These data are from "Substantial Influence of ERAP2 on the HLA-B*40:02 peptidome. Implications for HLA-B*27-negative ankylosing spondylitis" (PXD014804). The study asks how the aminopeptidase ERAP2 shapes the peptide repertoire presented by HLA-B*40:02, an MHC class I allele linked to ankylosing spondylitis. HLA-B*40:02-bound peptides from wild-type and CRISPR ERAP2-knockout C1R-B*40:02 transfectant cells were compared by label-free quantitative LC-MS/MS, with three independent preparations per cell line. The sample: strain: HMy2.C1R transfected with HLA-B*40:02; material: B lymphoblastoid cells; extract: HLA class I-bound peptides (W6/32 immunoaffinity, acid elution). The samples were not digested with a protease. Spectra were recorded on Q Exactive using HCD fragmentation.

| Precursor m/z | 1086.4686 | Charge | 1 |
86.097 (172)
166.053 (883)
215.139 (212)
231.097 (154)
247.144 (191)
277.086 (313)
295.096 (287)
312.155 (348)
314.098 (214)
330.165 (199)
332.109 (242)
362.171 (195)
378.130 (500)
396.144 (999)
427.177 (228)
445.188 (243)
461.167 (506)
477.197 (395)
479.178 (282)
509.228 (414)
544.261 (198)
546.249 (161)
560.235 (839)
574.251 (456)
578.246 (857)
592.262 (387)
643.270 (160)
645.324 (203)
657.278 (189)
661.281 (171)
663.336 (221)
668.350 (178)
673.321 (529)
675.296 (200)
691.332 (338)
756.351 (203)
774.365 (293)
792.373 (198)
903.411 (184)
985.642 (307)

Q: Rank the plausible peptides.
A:
1. VFDDTITEM[+15.9949] (0.99)

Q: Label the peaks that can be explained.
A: y3 396.144, y1 166.053, b5 578.246, b5-H2O 560.235, b6-H2O 673.321, y3-H2O 378.130, y4 509.228, b4 477.197, y5-H2O 592.262, internal-DTI-H2O 312.155, b6 691.332, y2-H2O 277.086, b7-H2O 774.365, y2 295.096, internal-FDDT 479.178, internal-DDT 332.109, a6 663.336, internal-DDT-H2O 314.098, internal-TI 215.139, internal-DTI 330.165, b7 792.373, b3 362.171, b2 247.144, b8-H2O 903.411, imm(L/I) 86.097, y2-CH4SO 231.097